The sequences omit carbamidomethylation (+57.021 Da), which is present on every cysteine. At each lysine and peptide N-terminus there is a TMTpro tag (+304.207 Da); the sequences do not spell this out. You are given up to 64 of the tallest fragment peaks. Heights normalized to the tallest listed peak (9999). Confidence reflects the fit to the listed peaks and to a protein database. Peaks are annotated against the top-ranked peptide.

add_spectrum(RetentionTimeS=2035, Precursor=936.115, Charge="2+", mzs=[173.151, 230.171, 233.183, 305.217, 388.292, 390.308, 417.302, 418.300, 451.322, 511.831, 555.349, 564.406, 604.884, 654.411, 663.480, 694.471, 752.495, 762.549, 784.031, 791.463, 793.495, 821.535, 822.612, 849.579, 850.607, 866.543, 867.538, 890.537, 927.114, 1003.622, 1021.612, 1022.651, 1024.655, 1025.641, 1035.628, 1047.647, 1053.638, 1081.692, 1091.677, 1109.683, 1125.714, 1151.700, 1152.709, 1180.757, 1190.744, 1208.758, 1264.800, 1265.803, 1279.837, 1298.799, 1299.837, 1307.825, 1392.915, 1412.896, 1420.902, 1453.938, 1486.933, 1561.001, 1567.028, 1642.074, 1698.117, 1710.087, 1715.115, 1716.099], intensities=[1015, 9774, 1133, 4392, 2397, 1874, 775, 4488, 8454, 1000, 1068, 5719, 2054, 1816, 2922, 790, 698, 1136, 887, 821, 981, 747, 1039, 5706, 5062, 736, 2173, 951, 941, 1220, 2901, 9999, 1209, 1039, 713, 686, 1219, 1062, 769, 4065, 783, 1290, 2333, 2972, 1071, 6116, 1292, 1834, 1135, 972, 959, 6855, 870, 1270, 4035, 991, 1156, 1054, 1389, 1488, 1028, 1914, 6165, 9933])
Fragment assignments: 451.32 is y(1), 564.41 is y(2), 663.48 is y(3), 762.55 is y(4), 849.58 is y(5), 1021.61 is y(7), 1453.94 is y(8), 418.30 is b(1), 850.61 is b(2), 1022.65 is b(4), 511.83 is b(4)^2+, 1109.68 is b(5), 555.35 is b(5)^2+, 1208.76 is b(6), 604.88 is b(6)^2+, 1307.83 is b(7), 654.41 is b(7)^2+, 1420.90 is b(8), 1003.62 is y(7)-H2O, 1091.68 is b(5)-H2O, 1190.74 is b(6)-H2O, 390.31 is a(1), 822.61 is a(2), 1081.69 is a(5), 1180.76 is a(6), 1279.84 is a(7), 1392.92 is a(8), 927.11 is prec-H2O^2+, 305.22 is whole tag
Putative peptide: LKGDSVVLK
Estimated probability: 0.99
Modified residues: only the fixed ones
Formula: C67[13C]21H154N14[15N]6O22
Intensity explained: 59%
Bond coverage: 7 of 8
Protein match: Immunoglobulin superfamily member 8 (Igsf8, Q8R366)
Residues: 103-111
Organism: Mus musculus
Observed mass: 1870.215 Da
Order taken from the database: G3-D4

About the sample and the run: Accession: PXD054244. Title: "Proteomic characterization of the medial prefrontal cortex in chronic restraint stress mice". The sample was obtained from Mus musculus. Conditions of this sample: material: medial prefrontal cortex. enzyme=trypsin. Acquisition was done on Orbitrap Fusion Lumos.